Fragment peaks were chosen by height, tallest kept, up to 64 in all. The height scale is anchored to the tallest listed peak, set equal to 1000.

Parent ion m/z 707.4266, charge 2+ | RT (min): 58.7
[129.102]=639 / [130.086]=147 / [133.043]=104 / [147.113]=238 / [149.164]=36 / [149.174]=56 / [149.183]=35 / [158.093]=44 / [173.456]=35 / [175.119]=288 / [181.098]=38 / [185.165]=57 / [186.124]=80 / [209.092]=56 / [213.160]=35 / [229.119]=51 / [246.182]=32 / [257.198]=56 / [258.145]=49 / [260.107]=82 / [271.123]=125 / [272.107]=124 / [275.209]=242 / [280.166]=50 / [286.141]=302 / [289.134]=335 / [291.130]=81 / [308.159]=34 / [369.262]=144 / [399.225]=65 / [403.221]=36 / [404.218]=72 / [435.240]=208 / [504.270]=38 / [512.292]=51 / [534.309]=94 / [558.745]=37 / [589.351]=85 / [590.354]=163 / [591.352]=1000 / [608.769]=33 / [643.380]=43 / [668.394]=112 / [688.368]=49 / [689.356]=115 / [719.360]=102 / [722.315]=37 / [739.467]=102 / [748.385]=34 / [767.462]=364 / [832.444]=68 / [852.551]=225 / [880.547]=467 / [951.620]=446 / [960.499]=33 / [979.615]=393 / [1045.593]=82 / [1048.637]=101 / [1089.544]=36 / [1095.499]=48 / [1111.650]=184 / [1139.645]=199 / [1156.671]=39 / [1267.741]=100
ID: VIRPAMVIVC[Carbamidomethyl]KK (99%)
Elemental formula: C63H116N18O14S2; Monoisotopic mass: 1412.8360 Da; Mass error: +1.9 ppm; Matched intensity: 53%; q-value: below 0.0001; Protein match: Protein GrpE (grpE, Q8RH07); Position in protein: 188-199; Species: Fusobacterium nucleatum; Measured neutral mass: 1412.839 Da; Order not shown by the fragments: V1-I2, P4-M6
Assigned peaks: y1 +K 147.113; y2 +K 275.209; y3 +C[Carbamidomethyl] 435.240; y4 +V 534.309; y9 1045.593; b2 +VI 213.160; b3 +R 369.262; b6 +PAM 668.394; b7 +V 767.462; b8 +I 880.547; b9 +V 979.615; b10 +C[Carbamidomethyl] 1139.645; b11 +K 1267.741; y1-H2O 129.102; y1-NH3 130.086; y2-H2O 257.198; a2 185.165; a7 739.467; a8 852.551; a9 951.620; a10 1111.650; PAMVI internal 512.292; imm(C(cam)) 133.043
Likely also present: EPVEQLTNEEVK [z=2] - y2 246.182; y4 504.270; y6 719.360; y7 832.444; y8 960.499; y9 1089.544

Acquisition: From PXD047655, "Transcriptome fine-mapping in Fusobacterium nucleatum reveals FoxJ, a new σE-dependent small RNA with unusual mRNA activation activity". Species of origin: Fusobacterium nucleatum subsp. nucleatum ATCC 23726. Conditions of this sample: strain: ATCC 23726; material: cells; genome: NZ_CP028109.1. Protein cleavage by trypsin. MS instrument: Orbitrap Fusion | fragmentation: HCD.